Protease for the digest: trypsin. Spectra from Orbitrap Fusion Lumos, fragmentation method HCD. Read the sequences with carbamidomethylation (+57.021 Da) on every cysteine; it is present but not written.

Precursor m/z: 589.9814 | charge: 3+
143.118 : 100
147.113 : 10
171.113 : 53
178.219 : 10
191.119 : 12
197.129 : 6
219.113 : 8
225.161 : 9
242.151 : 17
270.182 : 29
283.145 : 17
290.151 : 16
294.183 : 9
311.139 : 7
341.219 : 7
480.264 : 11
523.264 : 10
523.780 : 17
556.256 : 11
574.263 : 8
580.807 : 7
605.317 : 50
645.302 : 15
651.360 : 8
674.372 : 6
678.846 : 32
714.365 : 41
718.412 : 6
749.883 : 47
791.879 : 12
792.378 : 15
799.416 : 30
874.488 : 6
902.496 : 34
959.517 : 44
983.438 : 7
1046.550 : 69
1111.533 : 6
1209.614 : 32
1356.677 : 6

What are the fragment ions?
143.12 -> a2 | 1046.55 -> y10 | 171.11 -> b2 | 749.88 -> y14^2+ | 959.52 -> y9 | 714.37 -> y13^2+ | 902.50 -> y8 | 678.85 -> y12^2+ | 1209.61 -> y11 | 799.42 -> y15^2+ | 270.18 -> b3 | 523.78 -> y10^2+ | 283.15 -> FY-CO internal | 242.15 -> VAA internal | 290.15 -> AAF internal | 191.12 -> AF-CO internal | 480.26 -> y9^2+ | 147.11 -> y1 | 219.11 -> AF internal | 341.22 -> b4 | 311.14 -> FY internal | 1356.68 -> y12 | 718.41 -> y6

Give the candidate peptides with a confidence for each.
GIVAAFYSGPSLSNKEK [0.99]

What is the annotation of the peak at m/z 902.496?
m/z 902.496 represents y8, namely the last 8 residues (PSLSNKEK), charge 1+.

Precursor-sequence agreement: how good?
The deviation from the calculated m/z of 589.9807 is +1.2 ppm.

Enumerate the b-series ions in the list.
b2, b3 and b4.